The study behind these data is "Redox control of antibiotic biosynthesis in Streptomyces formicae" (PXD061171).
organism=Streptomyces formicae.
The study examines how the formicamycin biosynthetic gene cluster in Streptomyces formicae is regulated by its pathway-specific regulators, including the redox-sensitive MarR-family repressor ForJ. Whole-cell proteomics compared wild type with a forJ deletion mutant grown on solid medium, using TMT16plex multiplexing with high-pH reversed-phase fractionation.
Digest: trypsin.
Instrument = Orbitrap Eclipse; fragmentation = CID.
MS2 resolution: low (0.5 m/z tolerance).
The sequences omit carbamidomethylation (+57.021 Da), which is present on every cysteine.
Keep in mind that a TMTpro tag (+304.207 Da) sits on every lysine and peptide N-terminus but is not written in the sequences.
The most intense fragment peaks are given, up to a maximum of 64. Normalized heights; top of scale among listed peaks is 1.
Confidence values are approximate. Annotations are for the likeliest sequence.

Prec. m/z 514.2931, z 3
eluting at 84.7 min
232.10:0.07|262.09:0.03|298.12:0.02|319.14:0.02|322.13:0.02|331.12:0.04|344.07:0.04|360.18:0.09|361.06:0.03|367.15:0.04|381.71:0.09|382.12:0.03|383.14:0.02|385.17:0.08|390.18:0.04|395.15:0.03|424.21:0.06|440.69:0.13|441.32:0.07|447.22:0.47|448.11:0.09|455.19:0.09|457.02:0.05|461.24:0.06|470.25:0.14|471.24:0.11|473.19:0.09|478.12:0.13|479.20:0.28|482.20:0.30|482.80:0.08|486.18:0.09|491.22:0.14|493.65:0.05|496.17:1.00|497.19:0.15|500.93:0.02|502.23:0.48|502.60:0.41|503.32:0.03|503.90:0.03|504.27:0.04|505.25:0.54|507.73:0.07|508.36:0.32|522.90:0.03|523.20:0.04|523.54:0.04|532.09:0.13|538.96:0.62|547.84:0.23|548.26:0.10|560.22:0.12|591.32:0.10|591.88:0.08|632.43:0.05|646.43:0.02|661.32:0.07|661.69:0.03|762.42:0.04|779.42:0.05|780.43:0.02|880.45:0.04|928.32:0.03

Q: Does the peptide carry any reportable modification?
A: None to report.

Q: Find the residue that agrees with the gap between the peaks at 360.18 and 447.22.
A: The gap amounts to 87.04; the matching residue is serine (S) at residue mass 87.03.

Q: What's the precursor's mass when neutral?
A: 1539.857 Da, i.e. (m/z − 1.00728) × 3.

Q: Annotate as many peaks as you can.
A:
ion	m/z
y2	232.10
y3	360.18
y4	447.22
y5	560.22
y6	661.32
y7	762.42
y7(2+)	381.71
y8(2+)	455.19
b3	632.43
b4	779.42
b5	880.45
b5(2+)	440.69
b7(2+)	547.84
b8(2+)	591.32
b6-H2O(2+)	482.20
b7-H2O(2+)	538.96
b6(2+) or a2	491.22
p-H2O(3+)	508.36
y3 M+1	361.06
y4 M+1	448.11
b4 M+1	780.43

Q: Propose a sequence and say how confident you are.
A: VDLFTTISQGR
ID confidence: 0.99

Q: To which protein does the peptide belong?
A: Putative secreted protein (KY5_2480, A0A291Q7H2), residues 235 to 245.

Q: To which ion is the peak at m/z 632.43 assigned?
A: The ion b3 gives the peak at m/z 632.43; it corresponds to the first 3 residues (VDL), charge 1+.

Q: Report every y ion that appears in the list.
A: y2, y3, y4, y5, y6, y7 and y8.